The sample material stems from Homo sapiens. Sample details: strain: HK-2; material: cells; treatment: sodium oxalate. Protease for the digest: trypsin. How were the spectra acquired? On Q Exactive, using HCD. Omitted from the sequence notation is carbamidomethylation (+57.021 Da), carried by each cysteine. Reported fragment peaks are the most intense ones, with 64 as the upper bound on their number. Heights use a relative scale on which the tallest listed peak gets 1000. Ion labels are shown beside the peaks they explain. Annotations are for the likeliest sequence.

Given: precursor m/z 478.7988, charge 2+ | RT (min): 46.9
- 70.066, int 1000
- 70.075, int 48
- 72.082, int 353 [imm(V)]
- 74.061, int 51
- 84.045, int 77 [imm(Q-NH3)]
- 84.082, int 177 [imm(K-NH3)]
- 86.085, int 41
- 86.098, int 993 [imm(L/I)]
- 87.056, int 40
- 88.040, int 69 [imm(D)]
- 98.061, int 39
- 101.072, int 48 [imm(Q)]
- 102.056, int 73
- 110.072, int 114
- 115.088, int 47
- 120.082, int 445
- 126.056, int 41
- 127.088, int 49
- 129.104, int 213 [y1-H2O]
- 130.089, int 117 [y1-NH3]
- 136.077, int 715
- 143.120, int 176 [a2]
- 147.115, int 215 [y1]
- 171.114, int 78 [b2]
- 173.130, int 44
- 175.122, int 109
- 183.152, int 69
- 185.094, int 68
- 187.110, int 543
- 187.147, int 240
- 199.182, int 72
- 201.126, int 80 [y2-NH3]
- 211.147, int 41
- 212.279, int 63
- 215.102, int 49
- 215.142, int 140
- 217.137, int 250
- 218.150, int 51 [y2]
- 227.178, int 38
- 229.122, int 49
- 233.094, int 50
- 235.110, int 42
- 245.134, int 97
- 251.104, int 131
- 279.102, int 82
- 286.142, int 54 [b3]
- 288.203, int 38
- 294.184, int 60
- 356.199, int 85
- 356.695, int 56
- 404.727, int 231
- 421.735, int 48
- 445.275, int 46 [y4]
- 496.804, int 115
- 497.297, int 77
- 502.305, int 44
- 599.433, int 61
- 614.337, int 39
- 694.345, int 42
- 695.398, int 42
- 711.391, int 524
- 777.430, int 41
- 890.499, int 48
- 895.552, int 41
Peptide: GLDLIVQAK
Reliability: 55%
Lower-ranked matches: something unlisted - 45%
Neutral mass: 955.583 Da